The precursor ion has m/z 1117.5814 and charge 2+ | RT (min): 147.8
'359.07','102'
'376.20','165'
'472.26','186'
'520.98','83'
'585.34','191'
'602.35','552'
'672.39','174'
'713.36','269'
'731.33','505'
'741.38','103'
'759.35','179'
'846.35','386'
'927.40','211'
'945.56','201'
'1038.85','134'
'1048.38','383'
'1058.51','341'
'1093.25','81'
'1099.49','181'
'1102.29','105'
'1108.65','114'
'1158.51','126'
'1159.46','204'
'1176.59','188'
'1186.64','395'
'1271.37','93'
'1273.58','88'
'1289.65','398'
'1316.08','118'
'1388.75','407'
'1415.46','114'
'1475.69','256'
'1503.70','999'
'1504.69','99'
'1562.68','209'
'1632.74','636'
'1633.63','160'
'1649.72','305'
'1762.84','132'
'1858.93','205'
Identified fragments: 376.20 -> y1; 602.35 -> y3; 731.33 -> y4; 846.35 -> y5; 1048.38 -> y7; 1176.59 -> y8; 1289.65 -> y9; 1475.69 -> y10; 1562.68 -> y11; 1649.72 -> y12; 1762.84 -> y13; 359.07 -> b1; 472.26 -> b2; 585.34 -> b3; 672.39 -> b4; 759.35 -> b5; 945.56 -> b6; 1058.51 -> b7; 1186.64 -> b8; 1273.58 -> b9; 1388.75 -> b10; 1503.70 -> b11; 1632.74 -> b12; 713.36 -> y4-H2O; 1158.51 -> y8-H2O; 1159.46 -> y8-NH3; 741.38 -> b5-H2O; 927.40 -> b6-H2O; 1858.93 -> b14 or y14-NH3; 1108.65 -> parent-H2O(2+); 1504.69 -> b11 iso1; 1633.63 -> b12 iso1
Call: (tmt)-ELLSSWLQSDDEPEK(tmt)
Estimated probability: 99%
Mass error: -1.7 ppm
Intensity explained: 91%
Cleavages seen: 13 of 14
Protein: Inter-alpha-trypsin inhibitor heavy chain H5 (ITIH5, Q86UX2)
Species: Homo sapiens

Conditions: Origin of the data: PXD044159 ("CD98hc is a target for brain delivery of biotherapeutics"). Species sampled: Homo sapiens. Proteins were subjected to digestion with trypsin. Recorded with CID fragmentation (instrument: Orbitrap Fusion). MS2 resolution: low (0.5 m/z tolerance).